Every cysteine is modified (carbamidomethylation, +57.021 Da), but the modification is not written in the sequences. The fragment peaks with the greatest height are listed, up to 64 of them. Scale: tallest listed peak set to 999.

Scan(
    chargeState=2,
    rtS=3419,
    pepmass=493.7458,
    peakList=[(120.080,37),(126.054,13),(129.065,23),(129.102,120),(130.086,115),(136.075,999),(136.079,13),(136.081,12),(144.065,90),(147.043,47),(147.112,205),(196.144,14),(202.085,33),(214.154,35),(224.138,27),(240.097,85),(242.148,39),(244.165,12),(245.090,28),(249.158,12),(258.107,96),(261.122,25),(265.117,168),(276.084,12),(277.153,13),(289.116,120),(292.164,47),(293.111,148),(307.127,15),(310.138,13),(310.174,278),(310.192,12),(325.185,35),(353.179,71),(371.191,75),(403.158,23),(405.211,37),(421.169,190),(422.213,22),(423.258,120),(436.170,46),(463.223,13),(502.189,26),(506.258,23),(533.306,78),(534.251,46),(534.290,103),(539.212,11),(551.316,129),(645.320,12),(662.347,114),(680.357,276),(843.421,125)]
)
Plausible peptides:
#1 (+42.01)-TYEQLYK [confident]
Elemental formula: C46H67N9O15; Calculated monoisotopic mass: 985.4757 Da; Mass error: +1.4 ppm; Intensity explained: 90%; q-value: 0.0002; From protein: Dolichyl-diphosphooligosaccharide--protein glycosyltransferase subunit OST5 (OST5, Q92316); Organism: Saccharomyces cerevisiae; Order not shown by the fragments: none
Annotation: 147.112: y1, 310.174: y2, 423.258: y3, 551.316: y4, 680.357: y5, 843.421: y6, 422.213: y6++, 144.065: b1, 307.127: b2, 436.170: b3, 129.102: y1-H2O, 130.086: y1-NH3, 292.164: y2-H2O, 533.306: y4-H2O, 534.290: y4-NH3, 662.347: y5-H2O, 289.116: b2-H2O, 214.154: internal QL-CO, 240.097: internal EQ-H2O, 242.148: internal QL, 249.158: internal LY-CO, 258.107: internal EQ, 265.117: internal YE-CO, 277.153: internal LY, 293.111: internal YE, 353.179: internal EQL-H2O, 371.191: internal EQL, 403.158: internal YEQ-H2O, 405.211: internal QLY, 421.169: internal YEQ, 534.251: internal YEQL, 136.075: Imm-Y

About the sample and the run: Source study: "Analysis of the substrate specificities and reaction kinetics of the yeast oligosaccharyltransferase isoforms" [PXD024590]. The sample is from Saccharomyces cerevisiae. The study compares the two isoforms of the yeast oligosaccharyltransferase complex, containing either Ost3p or Ost6p, purified from engineered strains that express only one isoform. Mass spectrometry of the purified complexes measured glycosylation site occupancy (after EndoH treatment) and site-specific glycan profiles on the complex glycoproteins Stt3p, Wbp1p and Ost1p. Kinetic assays with synthetic peptides and lipid-linked oligosaccharides were done separately by UPLC. Sample conditions: strain: BY4742 derivative; material: purified oligosaccharyltransferase complex; genotype: OST3 complex only (ost6 deletion, OST3 overexpression, OST4-1D4 tag); extract: tryptic peptides, EndoH deglycosylated. Digestion protease: trypsin. The measurements used Q Exactive as the mass spectrometer and HCD for fragmentation.